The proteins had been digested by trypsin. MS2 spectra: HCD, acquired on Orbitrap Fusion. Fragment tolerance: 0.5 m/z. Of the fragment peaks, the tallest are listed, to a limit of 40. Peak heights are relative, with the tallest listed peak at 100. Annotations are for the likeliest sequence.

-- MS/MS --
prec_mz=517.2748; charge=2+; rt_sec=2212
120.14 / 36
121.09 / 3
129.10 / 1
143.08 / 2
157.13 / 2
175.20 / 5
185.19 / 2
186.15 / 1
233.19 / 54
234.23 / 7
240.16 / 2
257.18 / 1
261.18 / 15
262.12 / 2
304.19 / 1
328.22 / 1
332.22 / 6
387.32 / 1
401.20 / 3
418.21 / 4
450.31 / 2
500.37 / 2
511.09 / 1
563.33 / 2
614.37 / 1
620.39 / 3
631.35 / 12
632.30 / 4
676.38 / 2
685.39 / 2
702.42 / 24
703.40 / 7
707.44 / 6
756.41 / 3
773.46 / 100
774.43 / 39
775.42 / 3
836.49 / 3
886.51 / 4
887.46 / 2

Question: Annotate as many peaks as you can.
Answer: 175.20 -> y1, 418.21 -> y3, 631.35 -> y5, 702.42 -> y6, 773.46 -> y7, 886.51 -> y8, 261.18 -> b2, 332.22 -> b3, 401.20 -> y3-NH3, 756.41 -> y7-NH3, 233.19 -> a2, 632.30 -> y5+i, 703.40 -> y6+i, 774.43 -> y7+i, 887.46 -> y8+i

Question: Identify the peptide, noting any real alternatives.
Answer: FIAANVNER
ID confidence: 0.99
Runners-up: nothing close

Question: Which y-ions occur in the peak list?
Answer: y1, y3, y5, y6, y7 and y8.

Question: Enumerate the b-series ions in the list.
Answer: b2 and b3.

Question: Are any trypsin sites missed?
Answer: There are none.

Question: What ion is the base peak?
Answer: m/z 773.46 is due to y7, that is, the last 7 residues (AANVNER), charge 1+.